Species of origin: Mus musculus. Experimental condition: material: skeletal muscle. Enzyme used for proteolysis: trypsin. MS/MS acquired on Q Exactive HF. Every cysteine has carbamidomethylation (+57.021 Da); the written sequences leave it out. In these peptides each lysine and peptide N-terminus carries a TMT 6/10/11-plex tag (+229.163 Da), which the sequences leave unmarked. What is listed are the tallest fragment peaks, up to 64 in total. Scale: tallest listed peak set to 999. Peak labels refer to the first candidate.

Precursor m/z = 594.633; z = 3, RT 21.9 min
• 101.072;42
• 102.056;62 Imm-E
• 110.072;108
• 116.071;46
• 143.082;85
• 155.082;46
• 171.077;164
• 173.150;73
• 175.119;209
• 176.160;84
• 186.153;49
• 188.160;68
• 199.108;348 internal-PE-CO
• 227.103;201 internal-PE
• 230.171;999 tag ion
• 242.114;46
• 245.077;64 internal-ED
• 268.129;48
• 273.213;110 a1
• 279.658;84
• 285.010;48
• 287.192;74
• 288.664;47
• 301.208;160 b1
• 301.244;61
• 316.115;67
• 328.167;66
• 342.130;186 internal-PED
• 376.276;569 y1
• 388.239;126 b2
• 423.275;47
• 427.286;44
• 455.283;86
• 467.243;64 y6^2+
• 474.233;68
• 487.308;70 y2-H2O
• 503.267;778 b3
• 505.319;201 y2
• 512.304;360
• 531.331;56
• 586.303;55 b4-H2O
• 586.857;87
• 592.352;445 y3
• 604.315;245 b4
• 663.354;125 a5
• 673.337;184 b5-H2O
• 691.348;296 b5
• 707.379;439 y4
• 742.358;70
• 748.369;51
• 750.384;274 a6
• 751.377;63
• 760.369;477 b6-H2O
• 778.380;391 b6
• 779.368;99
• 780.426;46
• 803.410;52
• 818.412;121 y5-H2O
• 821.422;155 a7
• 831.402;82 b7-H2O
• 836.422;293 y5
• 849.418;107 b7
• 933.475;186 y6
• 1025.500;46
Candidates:
  ASDTSSAPEDSEK (confident)
Theoretical neutral mass: 1780.8732 Da
Share of listed intensity explained: 74%
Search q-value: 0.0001
Protein: Sodium-dependent phosphate transporter 2 (Slc20a2, Q80UP8)
Residues: 404-416
Neutral mass: 1780.877 Da